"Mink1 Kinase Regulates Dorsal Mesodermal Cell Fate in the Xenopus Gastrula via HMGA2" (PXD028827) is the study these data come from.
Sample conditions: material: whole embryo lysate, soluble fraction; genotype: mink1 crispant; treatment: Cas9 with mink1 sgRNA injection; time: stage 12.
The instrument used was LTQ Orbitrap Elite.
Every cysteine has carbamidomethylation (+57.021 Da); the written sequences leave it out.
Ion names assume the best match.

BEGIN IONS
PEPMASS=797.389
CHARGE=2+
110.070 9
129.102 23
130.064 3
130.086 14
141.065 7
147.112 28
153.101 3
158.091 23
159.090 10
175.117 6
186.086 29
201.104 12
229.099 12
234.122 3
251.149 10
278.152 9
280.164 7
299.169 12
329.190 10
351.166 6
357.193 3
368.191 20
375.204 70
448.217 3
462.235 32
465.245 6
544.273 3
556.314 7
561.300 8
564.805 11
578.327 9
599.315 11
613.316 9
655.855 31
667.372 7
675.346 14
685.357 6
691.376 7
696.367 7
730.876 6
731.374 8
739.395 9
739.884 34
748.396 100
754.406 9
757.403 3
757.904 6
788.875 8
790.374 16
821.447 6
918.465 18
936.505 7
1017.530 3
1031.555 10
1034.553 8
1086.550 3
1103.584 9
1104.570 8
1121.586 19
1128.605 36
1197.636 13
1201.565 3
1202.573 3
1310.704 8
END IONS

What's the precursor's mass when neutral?
1592.763 Da [(m/z − 1.00728) × 2].

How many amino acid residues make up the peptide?
Its length is 14 residues.

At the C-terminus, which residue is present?
Residue: lysine (K).

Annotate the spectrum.
- 147.112: y1 +K
- 278.152: y2 +M
- 375.204: y3 +P
- 462.235: y4 +S
- 561.300: y5 +V
- 675.346: y6 +N
- 790.374: y7 +D
- 918.465: y8 +K
- 1031.555: y9 +L
- 1128.605: y10 +P
- 564.805: y10++
- 186.086: b2 +NA
- 299.169: b3 +L
- 129.102: y1-H2O
- 130.086: y1-NH3
- 357.193: y3-H2O
- 544.273: y5-NH3
- 599.315: y11-H3PO4++
- 1310.704: y12-H3PO4
- 655.855: y12-H3PO4++
- 691.376: y13-H3PO4++
- 368.191: b4-H3PO4
- 465.245: b5-H3PO4
- 578.327: b6-H3PO4
- 821.447: b8-H3PO4
- 1034.553: b10-H3PO4
- 1121.586: b11-H3PO4
- 1201.565: b11-H2O
- 158.091: a2
- 748.396: precursor-H3PO4++
- 788.875: precursor-NH3++
- 201.104: PM-CO internal
- 229.099: PM internal
- 667.372: PLKDNV internal
- 1202.573: b11-H2O iso1

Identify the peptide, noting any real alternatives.
NALS(ph)PLKDNVSPMK
Reliability: almost certain, 99%

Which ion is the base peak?
The peak at m/z 748.396 is assigned to precursor-H3PO4++, which represents the whole peptide after loss of phosphoric acid.

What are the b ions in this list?
b2 and b3.